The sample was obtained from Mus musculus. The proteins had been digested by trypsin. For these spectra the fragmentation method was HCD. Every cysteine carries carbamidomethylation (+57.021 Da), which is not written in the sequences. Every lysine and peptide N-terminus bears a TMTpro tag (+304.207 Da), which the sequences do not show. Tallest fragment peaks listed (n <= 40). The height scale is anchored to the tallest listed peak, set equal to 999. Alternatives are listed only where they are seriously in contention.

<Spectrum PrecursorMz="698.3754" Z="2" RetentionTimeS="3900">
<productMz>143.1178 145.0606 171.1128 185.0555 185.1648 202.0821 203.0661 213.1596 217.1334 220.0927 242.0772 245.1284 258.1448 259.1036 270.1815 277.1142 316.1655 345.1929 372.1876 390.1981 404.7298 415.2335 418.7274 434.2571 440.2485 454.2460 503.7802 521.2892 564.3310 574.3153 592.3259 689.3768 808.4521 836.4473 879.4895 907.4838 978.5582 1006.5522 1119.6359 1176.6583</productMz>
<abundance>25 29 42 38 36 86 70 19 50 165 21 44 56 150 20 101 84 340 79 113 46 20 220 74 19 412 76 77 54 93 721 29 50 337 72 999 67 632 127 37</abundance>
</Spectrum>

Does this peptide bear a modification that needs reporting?
None.

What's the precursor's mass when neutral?
Taking the proton mass 1.00728 off the m/z and then multiplying by 2 gives 1394.736 Da.

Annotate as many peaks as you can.
- b6, 907.48
- b3, 592.33
- b7, 1006.55
- b5, 836.45
- y2, 220.09
- y3-H2O, 259.10
- b8, 1119.64
- y4, 390.20
- y3, 277.11
- b3-H2O, 574.32
- y2-H2O, 202.08
- int APF, 316.17
- y4-H2O, 372.19
- b2, 521.29
- b1, 434.26
- a6, 879.49
- y2-NH3, 203.07
- a7, 978.56
- int IGS, 258.14
- a3, 564.33
- a5, 808.45
- int PF-CO, 217.13
- int PF, 245.13
- int AV, 171.11
- b9, 1176.66
- int VI-CO, 185.16
- int GS, 145.06
- b4, 689.38
- int AV-CO, 143.12
- int PFAV, 415.23
- int VIG, 270.18
- int VI, 213.16

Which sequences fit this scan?
* ESAPFAVIGSN, probability 99%

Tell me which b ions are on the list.
b1, b2, b3, b4, b5, b6, b7, b8 and b9.

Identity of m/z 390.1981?
You are looking at y4 at m/z 390.1981, which corresponds to the last 4 residues (IGSN), charge 1+.

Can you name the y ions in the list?
y2, y3 and y4.